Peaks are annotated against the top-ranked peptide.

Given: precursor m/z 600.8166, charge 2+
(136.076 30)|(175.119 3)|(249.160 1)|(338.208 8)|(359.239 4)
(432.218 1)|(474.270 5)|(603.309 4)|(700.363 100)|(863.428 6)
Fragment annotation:
175.119	y1 +R
359.239	y3 +AI
474.270	y4 +D
603.309	y5 +E
700.363	y6 +P
863.428	y7 +Y
432.218	y7^2
338.208	b3 +[Gln->pyro-Glu]-QIL
136.076	imm(Y)
Shortlist:
#1 [Gln->pyro-Glu]-QILYPEDAIR (confident)
Monoisotopic mass: 1199.6186 Da | Mass error: +0.0 ppm | Intensity explained: 99% | Bond coverage: 6 of 9 | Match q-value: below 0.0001 | Organism: Trichoplusia ni | Observed mass: 1199.619 Da

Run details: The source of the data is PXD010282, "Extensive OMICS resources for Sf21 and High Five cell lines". Organisms in this study: Spodoptera frugiperda and Trichoplusia ni. Conditions of this sample: strain: High Five; material: cells; extract: tryptic peptides, high pH reversed-phase prefractionated; method: MaxQuant Andromeda peak list, HCD FTMS. Enzyme: trypsin. Peaks come from MaxQuant's processed lists, in which most multiply charged fragments are given as 1+.